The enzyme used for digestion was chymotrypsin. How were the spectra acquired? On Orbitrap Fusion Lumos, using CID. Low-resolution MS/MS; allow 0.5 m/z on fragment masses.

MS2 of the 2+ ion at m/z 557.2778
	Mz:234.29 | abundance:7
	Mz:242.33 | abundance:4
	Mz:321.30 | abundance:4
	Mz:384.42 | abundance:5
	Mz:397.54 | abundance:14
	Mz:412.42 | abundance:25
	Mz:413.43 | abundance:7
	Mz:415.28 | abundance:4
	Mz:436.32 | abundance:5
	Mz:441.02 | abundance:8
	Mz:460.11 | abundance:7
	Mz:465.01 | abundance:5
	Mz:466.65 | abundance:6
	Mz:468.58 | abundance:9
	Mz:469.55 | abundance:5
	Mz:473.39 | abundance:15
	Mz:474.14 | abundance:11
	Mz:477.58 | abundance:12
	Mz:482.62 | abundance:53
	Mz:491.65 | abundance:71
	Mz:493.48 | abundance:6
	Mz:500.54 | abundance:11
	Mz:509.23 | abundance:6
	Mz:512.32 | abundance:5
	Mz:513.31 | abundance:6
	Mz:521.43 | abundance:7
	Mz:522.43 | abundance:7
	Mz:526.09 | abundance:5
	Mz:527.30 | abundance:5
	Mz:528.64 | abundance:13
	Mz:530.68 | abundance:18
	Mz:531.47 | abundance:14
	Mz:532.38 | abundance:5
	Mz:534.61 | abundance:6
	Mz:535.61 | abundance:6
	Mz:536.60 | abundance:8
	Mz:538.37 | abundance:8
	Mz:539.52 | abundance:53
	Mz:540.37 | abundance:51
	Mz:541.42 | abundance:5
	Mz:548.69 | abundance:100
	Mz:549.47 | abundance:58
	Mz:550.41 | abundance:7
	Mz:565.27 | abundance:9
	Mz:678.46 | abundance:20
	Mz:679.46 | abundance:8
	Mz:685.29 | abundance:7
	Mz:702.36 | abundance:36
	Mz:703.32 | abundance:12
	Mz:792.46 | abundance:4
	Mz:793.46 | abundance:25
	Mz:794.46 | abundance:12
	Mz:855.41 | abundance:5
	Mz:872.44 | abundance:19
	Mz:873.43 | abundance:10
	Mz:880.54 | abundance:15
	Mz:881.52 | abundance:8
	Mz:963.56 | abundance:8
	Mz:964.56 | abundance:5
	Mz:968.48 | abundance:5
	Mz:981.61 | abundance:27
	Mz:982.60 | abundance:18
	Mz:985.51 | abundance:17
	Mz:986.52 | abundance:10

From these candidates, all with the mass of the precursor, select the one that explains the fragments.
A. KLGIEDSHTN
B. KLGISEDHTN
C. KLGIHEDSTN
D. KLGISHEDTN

Candidate C, KLGIHEDSTN. Match counts for b and y ions: 13 for A, 12 for B, 18 for C and 12 for D.

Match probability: 0.99
Marked peaks: 234.29 -> y2 | 242.33 -> b2 | 321.30 -> y3 | 384.42 -> a4 | 397.54 -> b7²⁺ | 412.42 -> b4 | 413.43 -> b4 M+1 | 436.32 -> y4 | 441.02 -> b8²⁺ | 491.65 -> b9²⁺ | 493.48 -> y9²⁺ | 521.43 -> a5 | 548.69 -> prec-H2O²⁺ | 565.27 -> y5 | 678.46 -> b6 | 679.46 -> b6 M+1 | 685.29 -> y6-NH3 | 702.36 -> y6 | 703.32 -> y6 M+1 | 793.46 -> b7 | 794.46 -> b7 M+1 | 855.41 -> y8-NH3 | 872.44 -> y8 | 873.43 -> y8 M+1 | 880.54 -> b8 | 881.52 -> b8 M+1 | 963.56 -> b9-H2O | 968.48 -> y9-NH3 | 981.61 -> b9 | 982.60 -> b9 M+1 | 985.51 -> y9 | 986.52 -> y9 M+1